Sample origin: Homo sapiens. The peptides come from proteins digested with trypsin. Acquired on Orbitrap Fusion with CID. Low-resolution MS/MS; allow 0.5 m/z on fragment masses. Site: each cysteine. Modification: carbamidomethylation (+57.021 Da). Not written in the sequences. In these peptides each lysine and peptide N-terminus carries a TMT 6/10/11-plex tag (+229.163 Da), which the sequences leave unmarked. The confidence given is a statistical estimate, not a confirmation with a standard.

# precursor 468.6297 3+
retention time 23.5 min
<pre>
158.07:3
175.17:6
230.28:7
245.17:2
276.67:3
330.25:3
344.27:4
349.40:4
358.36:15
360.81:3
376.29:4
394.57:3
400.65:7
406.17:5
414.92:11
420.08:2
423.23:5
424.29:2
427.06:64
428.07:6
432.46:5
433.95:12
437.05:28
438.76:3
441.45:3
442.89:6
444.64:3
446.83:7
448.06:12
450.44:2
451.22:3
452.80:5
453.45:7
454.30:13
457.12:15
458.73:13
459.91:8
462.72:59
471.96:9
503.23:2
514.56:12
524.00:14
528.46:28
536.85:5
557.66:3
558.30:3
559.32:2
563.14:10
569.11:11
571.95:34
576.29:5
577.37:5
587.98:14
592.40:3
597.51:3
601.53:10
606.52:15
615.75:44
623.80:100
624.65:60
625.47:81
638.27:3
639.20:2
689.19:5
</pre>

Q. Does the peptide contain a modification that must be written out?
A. No modifications to list.

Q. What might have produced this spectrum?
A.
- QKLNLSSR: firm

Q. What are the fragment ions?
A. 330.25 (a1), 358.36 (b1 or b2(2+)), 414.92 (b3(2+)), 462.72 (p-H2O(3+)), 471.96 (b4(2+)), 524.00 (y7(2+)), 528.46 (b5(2+)), 563.14 (b6-H2O(2+)), 571.95 (b6(2+)), 576.29 (y5), 606.52 (b7-H2O(2+)), 615.75 (b7(2+))

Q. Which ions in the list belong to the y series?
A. y5 and y7.

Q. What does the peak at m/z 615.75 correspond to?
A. m/z 615.75, ion b7(2+), the first 7 residues (QKLNLSS), charge 2+.

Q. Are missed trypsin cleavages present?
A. No cut occurred after K2, so the count is 1.

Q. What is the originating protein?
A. Myosin-10 (MYH10, P35580), residues 1330 to 1337.